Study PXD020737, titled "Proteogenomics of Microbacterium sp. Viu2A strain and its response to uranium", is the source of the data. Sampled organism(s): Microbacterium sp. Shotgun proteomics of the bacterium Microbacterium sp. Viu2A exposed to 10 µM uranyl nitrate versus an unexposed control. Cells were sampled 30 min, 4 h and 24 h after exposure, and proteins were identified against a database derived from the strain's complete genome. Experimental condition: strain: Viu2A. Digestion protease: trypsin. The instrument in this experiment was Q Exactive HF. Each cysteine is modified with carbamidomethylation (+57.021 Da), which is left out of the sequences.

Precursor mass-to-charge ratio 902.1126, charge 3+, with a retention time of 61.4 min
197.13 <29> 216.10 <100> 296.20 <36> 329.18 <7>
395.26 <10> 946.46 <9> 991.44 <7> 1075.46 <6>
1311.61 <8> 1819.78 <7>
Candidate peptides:
  TNIPVVVYPDASHHVEPSNADVESK (60%)
  none of these (40%)
Neutral mass: 2703.316 Da
Assigned peaks: {"946.46": "y9", "1311.61": "y12", "991.44": "y18^2", "216.10": "b2", "329.18": "b3", "197.13": "int(PV)", "296.20": "int(PVV)", "395.26": "int(PVVV)"}